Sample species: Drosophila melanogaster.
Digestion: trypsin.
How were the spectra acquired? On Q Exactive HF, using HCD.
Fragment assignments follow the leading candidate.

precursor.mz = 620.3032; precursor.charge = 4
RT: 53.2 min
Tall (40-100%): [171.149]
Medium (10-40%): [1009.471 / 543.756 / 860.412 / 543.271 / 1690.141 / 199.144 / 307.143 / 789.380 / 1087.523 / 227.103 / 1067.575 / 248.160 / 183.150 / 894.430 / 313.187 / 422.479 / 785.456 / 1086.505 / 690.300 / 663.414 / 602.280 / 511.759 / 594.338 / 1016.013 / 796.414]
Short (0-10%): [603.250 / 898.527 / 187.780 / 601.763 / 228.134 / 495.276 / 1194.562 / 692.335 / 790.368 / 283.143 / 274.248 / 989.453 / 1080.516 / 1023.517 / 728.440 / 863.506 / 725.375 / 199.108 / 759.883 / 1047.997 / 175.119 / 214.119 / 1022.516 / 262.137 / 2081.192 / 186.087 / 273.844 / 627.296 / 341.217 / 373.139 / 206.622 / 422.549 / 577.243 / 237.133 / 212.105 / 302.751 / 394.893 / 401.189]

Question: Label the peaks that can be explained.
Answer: 307.14 -> y2 +C(cam)K | 543.27 -> y4 +HV | 690.30 -> y5 +M(ox) | 789.38 -> y6 +V | 860.41 -> y7 +A | 989.45 -> y8 +E | 1086.51 -> y9 +P | 543.76 -> y9(2+) | 1048.00 -> y18(2+) | 199.14 -> b2 +VV | 313.19 -> b3 +N | 725.38 -> y6-CH4SO | 796.41 -> y7-CH4SO | 511.76 -> y9-CH4SO(2+) | 171.15 -> a2 | 594.34 -> int. PIFHV

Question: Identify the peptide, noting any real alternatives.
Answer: VVNAPIFHVNADDPEAVM(ox)HVC(cam)K, probability 99%